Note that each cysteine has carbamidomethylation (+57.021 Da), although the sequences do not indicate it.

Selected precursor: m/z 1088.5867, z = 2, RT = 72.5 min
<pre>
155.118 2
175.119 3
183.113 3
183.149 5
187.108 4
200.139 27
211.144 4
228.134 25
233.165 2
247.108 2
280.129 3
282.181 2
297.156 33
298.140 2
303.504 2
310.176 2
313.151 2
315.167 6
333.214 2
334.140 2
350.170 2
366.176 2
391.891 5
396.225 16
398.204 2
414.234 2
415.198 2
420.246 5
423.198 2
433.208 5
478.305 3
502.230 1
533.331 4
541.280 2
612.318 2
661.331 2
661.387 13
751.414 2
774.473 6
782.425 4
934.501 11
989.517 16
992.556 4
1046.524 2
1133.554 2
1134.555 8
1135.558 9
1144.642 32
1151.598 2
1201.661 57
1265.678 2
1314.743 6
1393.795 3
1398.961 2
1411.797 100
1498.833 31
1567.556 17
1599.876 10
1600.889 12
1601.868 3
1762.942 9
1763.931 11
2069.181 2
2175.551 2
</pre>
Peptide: NISVYTSPIGPLCLGALSSVK, probability 0.99
Mods: only the fixed ones; Formula: C97H162N24O30S; Calculated mass: 2175.1609 Da; Intensity explained: 78%; Cleavages seen: 15 of 20; Order not fixed by the main ion series: N1-I2, P11-L12, G15-A16, S19-K21
Fragment ions: int(PI-CO) (183.15); int(SV) (187.11); a2 (200.14); int(PI) (211.14); b2 (228.13); b3-H2O (297.16); b3-NH3 (298.14); b3 (315.17); y3 (333.21); int(SVY) (350.17); b4-H2O (396.23); b4 (414.23); y4 (420.25); int(PIGPL) (478.31); y5 (533.33); int(PLCLG) (541.28); int(PLCLGA) (612.32); y7 (661.39); y8 (774.47); y9 (934.50); y11 (1144.64); y12 (1201.66); y13 (1314.74); y14-H2O (1393.80); y14 (1411.80); y15 (1498.83); y16 (1599.88); y16 13C (1600.89); y17 (1762.94); y17 13C (1763.93)

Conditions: This sample is of Schistosoma mansoni origin. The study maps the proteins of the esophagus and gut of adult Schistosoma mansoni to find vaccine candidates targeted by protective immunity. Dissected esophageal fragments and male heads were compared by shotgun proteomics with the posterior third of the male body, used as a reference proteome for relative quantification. Sample details: material: esophageal fragment; time: adult, 45 days after mouse infection. Proteins were digested with trypsin.